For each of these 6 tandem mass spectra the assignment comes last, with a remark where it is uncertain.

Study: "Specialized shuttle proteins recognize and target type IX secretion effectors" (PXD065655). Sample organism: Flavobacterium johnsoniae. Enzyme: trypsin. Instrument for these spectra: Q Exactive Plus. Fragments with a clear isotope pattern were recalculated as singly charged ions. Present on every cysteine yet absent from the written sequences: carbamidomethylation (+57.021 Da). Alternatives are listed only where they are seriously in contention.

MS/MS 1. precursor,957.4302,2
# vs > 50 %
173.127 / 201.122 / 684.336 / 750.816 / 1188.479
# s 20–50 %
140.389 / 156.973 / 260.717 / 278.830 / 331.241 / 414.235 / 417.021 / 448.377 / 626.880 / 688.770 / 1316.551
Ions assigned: 1188.479 = y10; 1316.551 = y11 +Q; 750.816 = y13^2 +PS; 201.122 = b2 +TV; 414.235 = b4 +VN; 173.127 = a2
Possible identities:
- TVVNPSQANDM[+31.9898]SAYQEK - 0.35
- another sequence or form - 0.65

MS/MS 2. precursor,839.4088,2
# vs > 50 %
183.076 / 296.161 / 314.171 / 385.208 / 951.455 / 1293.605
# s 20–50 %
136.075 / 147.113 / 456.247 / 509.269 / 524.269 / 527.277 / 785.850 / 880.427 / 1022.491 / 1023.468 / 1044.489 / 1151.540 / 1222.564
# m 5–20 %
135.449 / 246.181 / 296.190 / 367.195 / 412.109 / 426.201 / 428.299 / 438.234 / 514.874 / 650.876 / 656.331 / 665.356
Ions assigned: 147.113 = y1 +K; 246.181 = y2 +V; 524.269 = y4 +DY; 880.427 = y7 +NNQ; 951.455 = y8 +A; 1022.491 = y9 +A; 1151.540 = y10 +E; 1222.564 = y11 +A; 1293.605 = y12 +A; 314.171 = b3 +[+42.0106]-ASL; 385.208 = b4 +A; 456.247 = b5 +A; 527.277 = b6 +A; 656.331 = b7 +E; 183.076 = b2-H2O; 296.161 = b3-H2O; 367.195 = b4-H2O; 438.234 = b5-H2O; 509.269 = b6-H2O; 136.075 = immonium Y
Possible identities:
- [+42.0106]-ASLAAAEAANNQDYVK - 0.90

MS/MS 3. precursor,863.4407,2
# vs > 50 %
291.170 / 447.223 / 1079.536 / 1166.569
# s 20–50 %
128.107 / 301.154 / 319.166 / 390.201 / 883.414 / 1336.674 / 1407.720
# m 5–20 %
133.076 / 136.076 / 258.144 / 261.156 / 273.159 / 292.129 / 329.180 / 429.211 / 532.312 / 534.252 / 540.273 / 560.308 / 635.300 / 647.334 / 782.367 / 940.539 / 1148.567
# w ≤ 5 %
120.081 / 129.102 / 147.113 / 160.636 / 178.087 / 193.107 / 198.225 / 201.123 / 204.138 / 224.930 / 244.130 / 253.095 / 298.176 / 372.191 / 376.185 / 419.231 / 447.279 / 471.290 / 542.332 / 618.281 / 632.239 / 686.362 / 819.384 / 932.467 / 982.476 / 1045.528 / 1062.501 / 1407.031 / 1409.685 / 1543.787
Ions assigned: 147.113 = y1 +K; 261.156 = y2 +N; 376.185 = y3 +D; 534.252 = y5 +SA; 635.300 = y6 +T; 782.367 = y7 +F; 883.414 = y8 +T; 982.476 = y9 +V; 1079.536 = y10 +P; 540.273 = y10^2; 1166.569 = y11 +S; 1336.674 = y13 +GL; 1407.720 = y14 +A; 319.166 = b2 +[+42.0106]-LY; 390.201 = b3 +A; 447.223 = b4 +G; 560.308 = b5 +L; 647.334 = b6 +S; 129.102 = y1-H2O; 244.130 = y2-NH3; 1062.501 = y10-NH3; 1148.567 = y11-H2O; 301.154 = b2-H2O; 372.191 = b3-H2O; 429.211 = b4-H2O; 128.107 = a1; 291.170 = a2; 419.231 = a4; 532.312 = a5; 201.123 = internal-LS; 258.144 = internal-GLS; 292.129 = internal-YAG; 298.176 = internal-LSP; 329.180 = internal-AGLS; 120.081 = immonium F; 136.076 = immonium Y
Possible identities:
- [+42.0106]-LYAGLSPVTFTSADNK - 0.75
- another sequence or form - 0.25

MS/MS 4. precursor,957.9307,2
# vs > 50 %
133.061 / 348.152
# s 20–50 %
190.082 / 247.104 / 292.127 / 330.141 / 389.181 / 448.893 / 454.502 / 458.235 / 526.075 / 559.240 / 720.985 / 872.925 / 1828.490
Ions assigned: 133.061 = y1 +N; 190.082 = y2 +G; 247.104 = y3 +G; 348.152 = y4 +T; 292.127 = b3 +AGY; 330.141 = y4-H2O; 559.240 = y6-NH3
Possible identities:
- AGYM[+15.9949]PVNFLTDNDITGGN - 0.80
- AGYMP[+15.9949]VNFLTDNDITGGN - 0.10
Too few site-determining ions to place the modification firmly.

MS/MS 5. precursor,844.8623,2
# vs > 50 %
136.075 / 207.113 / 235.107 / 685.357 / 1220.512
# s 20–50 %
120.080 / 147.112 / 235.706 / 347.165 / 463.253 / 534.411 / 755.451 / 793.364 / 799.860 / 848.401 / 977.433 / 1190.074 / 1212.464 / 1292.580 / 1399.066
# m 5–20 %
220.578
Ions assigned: 347.165 = y3 +GDR; 685.357 = y7; 848.401 = y8 +M[+31.9898]; 977.433 = y9 +E; 1220.512 = y11 +NE; 235.107 = b2 +AY; 1212.464 = b11-NH3; 207.113 = a2; 136.075 = immonium Y
Possible identities:
- AYYANEEM[+31.9898]PAGLGDR - 0.40
- another sequence or form - 0.60

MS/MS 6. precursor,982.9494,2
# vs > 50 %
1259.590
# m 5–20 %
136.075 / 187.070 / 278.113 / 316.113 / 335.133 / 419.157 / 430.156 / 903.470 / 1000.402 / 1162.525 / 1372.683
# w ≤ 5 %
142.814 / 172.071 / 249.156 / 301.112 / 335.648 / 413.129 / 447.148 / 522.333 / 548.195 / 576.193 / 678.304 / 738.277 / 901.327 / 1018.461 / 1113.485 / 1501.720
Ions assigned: 522.333 = y4; 903.470 = y6 +YW[+31.9898]; 1162.525 = y9 +SGD; 1259.590 = y10 +P; 1372.683 = y11 +L; 1501.720 = y12 +E; 278.113 = b2 +YN; 335.133 = b3 +G; 447.148 = b4-NH3; 576.193 = b5-NH3; 172.071 = internal-NG; 187.070 = internal-GE; 301.112 = internal-NGE; 316.113 = internal-GEE; 430.156 = internal-NGEE; 136.075 = immonium Y
Possible identities:
- YNGEELPSGDYW[+31.9898]YVLK - 0.85
- another sequence or form - 0.15